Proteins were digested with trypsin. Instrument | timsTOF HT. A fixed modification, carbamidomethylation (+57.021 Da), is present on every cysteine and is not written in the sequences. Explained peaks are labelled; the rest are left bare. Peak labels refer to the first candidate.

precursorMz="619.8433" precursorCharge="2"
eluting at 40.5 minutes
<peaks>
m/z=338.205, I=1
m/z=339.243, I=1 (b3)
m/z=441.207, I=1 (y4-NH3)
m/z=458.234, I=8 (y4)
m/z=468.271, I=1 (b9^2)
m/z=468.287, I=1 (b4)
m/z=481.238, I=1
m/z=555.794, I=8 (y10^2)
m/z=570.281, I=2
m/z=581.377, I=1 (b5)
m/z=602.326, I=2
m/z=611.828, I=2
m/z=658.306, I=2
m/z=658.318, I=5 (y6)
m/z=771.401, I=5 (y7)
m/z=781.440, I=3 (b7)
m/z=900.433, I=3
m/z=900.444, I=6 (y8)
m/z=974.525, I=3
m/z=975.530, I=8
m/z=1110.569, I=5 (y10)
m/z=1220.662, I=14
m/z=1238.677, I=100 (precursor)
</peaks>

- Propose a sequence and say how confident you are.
  KPLELAEPGER
Confidence: 99%

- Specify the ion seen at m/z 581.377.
  For m/z 581.377, the assignment is b5: the first 5 residues (KPLEL), charge 1+.

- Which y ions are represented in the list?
  y4, y6, y7, y8 and y10.

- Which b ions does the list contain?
  b3, b4, b5, b7 and b9.

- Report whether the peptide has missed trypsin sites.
  Zero.